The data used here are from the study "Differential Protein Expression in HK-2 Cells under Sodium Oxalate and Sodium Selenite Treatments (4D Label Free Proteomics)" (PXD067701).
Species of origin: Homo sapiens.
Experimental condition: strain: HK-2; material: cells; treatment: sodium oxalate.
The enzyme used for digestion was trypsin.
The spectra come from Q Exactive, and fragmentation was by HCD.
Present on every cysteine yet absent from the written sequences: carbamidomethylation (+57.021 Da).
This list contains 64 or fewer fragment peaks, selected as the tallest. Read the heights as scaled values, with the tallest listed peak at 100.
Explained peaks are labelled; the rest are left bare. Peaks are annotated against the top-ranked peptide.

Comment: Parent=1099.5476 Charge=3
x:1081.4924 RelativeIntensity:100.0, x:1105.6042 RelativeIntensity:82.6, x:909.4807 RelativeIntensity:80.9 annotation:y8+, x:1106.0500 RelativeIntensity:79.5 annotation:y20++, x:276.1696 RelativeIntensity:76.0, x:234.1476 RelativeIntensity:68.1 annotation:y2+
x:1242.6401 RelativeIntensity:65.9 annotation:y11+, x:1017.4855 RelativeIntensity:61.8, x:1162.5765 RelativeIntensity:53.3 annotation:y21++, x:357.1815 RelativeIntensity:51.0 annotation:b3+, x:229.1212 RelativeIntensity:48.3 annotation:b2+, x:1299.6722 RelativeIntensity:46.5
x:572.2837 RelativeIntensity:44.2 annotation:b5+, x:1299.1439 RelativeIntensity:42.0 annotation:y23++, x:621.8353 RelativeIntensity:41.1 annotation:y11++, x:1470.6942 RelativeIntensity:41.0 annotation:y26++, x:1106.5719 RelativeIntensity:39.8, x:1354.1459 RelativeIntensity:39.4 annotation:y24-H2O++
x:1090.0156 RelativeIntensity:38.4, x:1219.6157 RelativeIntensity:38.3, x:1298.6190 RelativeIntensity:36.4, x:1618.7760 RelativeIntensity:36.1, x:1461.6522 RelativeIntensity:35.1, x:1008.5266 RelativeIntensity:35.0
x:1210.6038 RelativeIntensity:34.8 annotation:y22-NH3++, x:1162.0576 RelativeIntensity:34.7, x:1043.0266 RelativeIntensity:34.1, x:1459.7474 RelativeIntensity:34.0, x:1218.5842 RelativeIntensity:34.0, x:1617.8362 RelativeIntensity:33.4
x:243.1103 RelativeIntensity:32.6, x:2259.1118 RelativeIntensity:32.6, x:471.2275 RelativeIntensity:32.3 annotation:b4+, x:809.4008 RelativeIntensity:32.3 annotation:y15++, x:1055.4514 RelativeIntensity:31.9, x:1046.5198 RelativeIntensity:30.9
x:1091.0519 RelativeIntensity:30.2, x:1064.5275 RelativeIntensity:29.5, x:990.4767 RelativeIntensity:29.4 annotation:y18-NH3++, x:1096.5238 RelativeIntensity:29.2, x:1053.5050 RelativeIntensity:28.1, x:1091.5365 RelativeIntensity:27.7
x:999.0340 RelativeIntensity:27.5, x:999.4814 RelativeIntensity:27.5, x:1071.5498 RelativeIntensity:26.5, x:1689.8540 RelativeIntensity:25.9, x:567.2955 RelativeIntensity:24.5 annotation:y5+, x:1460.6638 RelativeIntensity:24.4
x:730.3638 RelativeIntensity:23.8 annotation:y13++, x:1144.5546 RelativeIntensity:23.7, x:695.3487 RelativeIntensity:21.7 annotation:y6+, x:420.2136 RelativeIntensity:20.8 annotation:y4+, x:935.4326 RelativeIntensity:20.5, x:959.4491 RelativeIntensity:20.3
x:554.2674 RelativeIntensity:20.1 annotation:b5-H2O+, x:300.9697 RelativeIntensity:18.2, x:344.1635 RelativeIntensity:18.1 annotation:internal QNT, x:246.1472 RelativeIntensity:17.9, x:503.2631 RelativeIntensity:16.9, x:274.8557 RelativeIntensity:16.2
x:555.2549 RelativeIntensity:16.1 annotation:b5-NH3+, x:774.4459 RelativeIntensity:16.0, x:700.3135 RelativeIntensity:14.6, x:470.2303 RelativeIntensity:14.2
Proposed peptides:
1. DIQNTQCLLN[+0.9840]VEHLSAGCPHVTLQFADSK - very low
Precursor neutral mass: 3295.621 Da